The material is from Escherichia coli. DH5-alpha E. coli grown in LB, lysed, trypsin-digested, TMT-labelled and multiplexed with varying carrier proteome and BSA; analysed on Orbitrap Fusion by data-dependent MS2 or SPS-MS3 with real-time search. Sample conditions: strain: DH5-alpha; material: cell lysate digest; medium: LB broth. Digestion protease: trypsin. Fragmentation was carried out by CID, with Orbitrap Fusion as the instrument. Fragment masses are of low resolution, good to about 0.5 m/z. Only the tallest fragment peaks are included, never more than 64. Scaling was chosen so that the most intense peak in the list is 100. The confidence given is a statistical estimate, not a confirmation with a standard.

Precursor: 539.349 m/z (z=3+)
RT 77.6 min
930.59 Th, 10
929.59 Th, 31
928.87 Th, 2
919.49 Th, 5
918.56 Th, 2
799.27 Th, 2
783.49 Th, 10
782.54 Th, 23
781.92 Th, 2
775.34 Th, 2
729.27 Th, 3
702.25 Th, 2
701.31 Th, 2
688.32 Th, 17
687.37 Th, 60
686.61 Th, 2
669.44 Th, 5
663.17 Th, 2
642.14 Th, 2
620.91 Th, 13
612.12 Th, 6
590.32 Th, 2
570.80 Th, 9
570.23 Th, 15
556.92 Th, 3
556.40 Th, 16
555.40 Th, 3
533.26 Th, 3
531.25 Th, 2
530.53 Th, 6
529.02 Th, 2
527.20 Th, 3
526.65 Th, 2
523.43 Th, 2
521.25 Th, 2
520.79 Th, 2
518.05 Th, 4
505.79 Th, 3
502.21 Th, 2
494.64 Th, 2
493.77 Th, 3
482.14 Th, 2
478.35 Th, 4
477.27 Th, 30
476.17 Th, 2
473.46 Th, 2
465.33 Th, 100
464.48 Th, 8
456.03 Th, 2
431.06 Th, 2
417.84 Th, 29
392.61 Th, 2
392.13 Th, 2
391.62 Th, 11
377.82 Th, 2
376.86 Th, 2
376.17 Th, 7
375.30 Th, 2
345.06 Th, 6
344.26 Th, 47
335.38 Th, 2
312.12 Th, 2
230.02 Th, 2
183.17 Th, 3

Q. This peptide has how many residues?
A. Peptide length = 11 residues.

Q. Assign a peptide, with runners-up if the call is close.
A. (tmt)-IIVGGIM(ox)PITK(tmt)
Chance of being right: 99%

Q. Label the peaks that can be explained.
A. 344.26 (y4++); 376.17 (y1+); 391.62 (b6++); 417.84 (y5++); 465.33 (b7++); 477.27 (y2+); 478.35 (y2+ isotope); 555.40 (b3+); 570.23 (b9++); 590.32 (y3+); 620.91 (b10++); 687.37 (y4+); 688.32 (y4+ isotope); 782.54 (b6+); 783.49 (b6+ isotope); 929.59 (b7+); 930.59 (b7+ isotope)

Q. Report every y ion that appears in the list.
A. y1, y2, y3, y4 and y5.

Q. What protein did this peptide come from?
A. 4-deoxy-L-threo-5-hexosulose-uronate ketol-isomerase (kduI, Q46938), residues 45 to 55.

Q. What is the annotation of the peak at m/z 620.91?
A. You are looking at b10++ at m/z 620.91, which corresponds to the first 10 residues (IIVGGIMPIT), charge 2+.